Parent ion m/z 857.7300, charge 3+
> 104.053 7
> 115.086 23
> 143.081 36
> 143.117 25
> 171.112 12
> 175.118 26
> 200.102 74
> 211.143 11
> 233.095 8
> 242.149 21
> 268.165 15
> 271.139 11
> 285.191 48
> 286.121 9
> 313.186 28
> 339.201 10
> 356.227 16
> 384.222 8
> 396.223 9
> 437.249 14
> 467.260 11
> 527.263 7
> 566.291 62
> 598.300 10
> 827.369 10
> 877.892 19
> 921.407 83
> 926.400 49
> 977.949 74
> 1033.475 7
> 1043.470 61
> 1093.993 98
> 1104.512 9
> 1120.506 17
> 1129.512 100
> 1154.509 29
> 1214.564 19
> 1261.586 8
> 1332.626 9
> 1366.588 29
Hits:
#1 AAGLATMISTMRPDIDNMDEYVR selected as M+1 [probable, 90%]
PTMs: none; Chemical formula: C107H176N30O37S3; From protein: Splicing factor 3B subunit 1 (SF3B1, O75533); Location: 603-625
Annotated peaks:
imm. M: 104.053
a2: 115.086
b2: 143.081
GL-CO internal: 143.117
GL internal: 171.112
y1: 175.118
b3: 200.102
TM internal: 233.095
AGL internal: 242.149
a4: 285.191
b4: 313.186
a5: 356.227
b5: 384.222
y3: 437.249
b6-H2O: 467.260
y4: 566.291
b7-H2O: 598.300
y13^2: 827.369
y14^2: 877.892
y15^2: 921.407
y7: 926.400
y16^2: 977.949
y17^2: 1043.470
y18^2: 1093.993
y19-H2O^2: 1120.506
y19^2: 1129.512
y9: 1154.509
y21^2: 1214.564
y11: 1366.588

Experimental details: The specimen is from Homo sapiens. Experimental condition: strain: HEK293; material: cells; extract: total proteome; method: SILAC labelling; fraction: 13. The digesting enzyme was trypsin. Fragmentation mode: HCD.